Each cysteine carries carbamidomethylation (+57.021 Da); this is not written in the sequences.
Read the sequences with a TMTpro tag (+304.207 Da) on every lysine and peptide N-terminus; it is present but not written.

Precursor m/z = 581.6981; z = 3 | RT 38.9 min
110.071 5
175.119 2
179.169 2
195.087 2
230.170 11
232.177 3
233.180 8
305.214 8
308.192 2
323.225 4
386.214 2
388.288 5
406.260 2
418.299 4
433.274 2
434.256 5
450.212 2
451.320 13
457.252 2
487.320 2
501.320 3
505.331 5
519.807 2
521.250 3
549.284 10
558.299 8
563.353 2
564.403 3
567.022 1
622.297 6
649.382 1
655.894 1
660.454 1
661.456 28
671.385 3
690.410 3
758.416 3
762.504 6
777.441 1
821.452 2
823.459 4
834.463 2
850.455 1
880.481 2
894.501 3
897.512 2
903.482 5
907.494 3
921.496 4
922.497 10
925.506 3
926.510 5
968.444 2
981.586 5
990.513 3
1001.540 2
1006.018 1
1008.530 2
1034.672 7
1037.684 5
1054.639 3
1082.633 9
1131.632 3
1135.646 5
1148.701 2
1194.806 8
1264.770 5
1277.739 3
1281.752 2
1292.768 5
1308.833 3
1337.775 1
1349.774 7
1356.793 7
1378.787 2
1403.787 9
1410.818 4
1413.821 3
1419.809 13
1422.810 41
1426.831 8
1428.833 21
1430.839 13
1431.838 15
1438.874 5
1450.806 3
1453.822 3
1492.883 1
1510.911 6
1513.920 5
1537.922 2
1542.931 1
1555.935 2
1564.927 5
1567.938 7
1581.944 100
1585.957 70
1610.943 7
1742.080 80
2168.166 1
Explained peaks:
- 451.32: y1 +K
- 564.40: y2 +L
- 661.46: y3 +P
- 762.50: y4 +T
- 1194.81: y5 +K
- 434.26: b1 +E
- 549.28: b2 +D
- 981.59: b3 +K
- 1082.63: b4 +T
- 1292.77: b6 +PL
- 406.26: a1
- 1054.64: a4
- 1264.77: a6
- 305.21: tag ion
First choice: EDKTPLK
Probability: 90%
Could also be: none found
Theoretical neutral mass: 1742.0760 Da | Precursor error: -2.0 ppm | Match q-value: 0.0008 | Source protein: Microtubule-associated protein 1B (Map1b, P15205) | Taxon: Rattus norvegicus | Observed mass: 1742.072 Da | Stretches of unproven order: none

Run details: Biological source: Rattus norvegicus. Recorded for this sample: material: hippocampus; time: aged (70 weeks old at start); tmt mix: ethanol gavage and water gavage rats; fraction: 17. The proteins underwent trypsin digestion. The experiment used Q Exactive HF as its mass spectrometer.